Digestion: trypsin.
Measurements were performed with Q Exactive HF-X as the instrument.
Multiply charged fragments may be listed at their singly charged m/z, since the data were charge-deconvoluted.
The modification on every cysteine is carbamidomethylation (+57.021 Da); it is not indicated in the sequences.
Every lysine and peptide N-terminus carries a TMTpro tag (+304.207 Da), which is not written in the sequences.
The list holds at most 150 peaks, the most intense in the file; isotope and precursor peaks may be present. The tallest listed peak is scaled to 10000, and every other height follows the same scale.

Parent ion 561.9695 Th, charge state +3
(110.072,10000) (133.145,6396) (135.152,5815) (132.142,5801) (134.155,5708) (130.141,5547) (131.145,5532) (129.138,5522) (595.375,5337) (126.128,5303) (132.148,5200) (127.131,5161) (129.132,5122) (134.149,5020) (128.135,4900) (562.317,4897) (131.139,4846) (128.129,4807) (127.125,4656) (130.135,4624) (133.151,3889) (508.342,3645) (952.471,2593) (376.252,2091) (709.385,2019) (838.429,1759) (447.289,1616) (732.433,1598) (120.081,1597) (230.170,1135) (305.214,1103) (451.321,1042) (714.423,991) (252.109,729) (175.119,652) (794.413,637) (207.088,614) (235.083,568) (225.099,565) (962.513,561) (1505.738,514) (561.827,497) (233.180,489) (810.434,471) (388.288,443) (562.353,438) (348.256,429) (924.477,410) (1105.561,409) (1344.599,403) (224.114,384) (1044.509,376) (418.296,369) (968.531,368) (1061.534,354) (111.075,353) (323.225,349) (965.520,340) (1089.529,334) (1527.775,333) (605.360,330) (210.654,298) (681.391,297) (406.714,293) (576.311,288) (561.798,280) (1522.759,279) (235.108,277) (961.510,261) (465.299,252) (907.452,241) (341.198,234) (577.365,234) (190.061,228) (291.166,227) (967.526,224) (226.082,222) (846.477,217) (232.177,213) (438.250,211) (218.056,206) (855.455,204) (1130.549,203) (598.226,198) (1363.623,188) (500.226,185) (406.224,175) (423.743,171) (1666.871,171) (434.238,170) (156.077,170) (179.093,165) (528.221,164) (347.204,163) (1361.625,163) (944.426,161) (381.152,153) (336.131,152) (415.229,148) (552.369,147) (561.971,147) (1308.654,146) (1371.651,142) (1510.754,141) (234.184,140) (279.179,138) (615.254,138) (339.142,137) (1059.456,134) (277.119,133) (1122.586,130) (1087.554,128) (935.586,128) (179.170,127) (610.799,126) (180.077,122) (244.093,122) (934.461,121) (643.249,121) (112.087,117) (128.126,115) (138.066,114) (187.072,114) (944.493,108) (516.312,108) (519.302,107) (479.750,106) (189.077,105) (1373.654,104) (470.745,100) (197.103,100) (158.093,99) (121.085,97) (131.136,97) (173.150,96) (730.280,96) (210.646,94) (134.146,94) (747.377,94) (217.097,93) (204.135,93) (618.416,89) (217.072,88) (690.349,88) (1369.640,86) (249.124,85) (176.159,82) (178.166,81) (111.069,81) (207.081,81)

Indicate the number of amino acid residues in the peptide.
The peptide has 10 residues.

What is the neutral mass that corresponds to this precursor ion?
Take the m/z, subtract 1.00728, multiply what remains by 3, and you get 1682.887 Da.

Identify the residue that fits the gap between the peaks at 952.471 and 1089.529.
A difference of 137.058 is observed; it matches histidine (H), residue mass 137.059.

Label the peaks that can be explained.
110.072  imm H
133.145  reporter
135.152  reporter
132.142  reporter
134.155  reporter
130.141  reporter
131.145  reporter
129.138  reporter
595.375  y3
126.128  reporter
132.148  reporter
127.131  reporter
129.132  reporter
134.149  reporter
128.135  reporter
131.139  reporter
128.129  reporter
127.125  reporter
130.135  reporter
133.151  reporter
508.342  y2
952.471  b6
376.252  b1
709.385  b4
838.429  b5
447.289  b2
732.433  y4
120.081  imm F
305.214  whole tag
451.321  y1
714.423  y4-H2O
252.109  int(NH)
207.088  int(HS-H2O)
225.099  int(HS)
810.434  a5
348.256  a1
924.477  a6
1105.561  y7-NH3
224.114  int(NH-CO)
1061.534  a7
111.075  imm H M+1
1089.529  b7
681.391  a4
577.365  y3-H2O
226.082  int(EN-H2O)
846.477  y5
423.743  y5^2
528.221  int(FENH)
381.152  int(ENH)
415.229  y5-NH3^2
561.971  p^3
1308.654  y9
339.142  int(NHS)
277.119  int(FE)
1122.586  y7
610.799  y8-NH3^2
244.093  int(EN)
934.461  b6-H2O
128.126  reporter
187.072  int(AN[+0.9840])
479.750  y6-NH3^2
197.103  int(HS-CO)
121.085  imm F M+1
131.136  reporter
134.146  reporter
249.124  int(FE-CO)

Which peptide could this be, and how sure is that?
{"AAN[+0.9840]FENHSGK": "98%"}

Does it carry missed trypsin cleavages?
Missed cleavages: none.

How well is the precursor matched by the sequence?
Compared with the calculated m/z (561.9697), the error amounts to -0.4 ppm.

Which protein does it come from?
Vinculin (VCL, P18206), residues 630 to 639.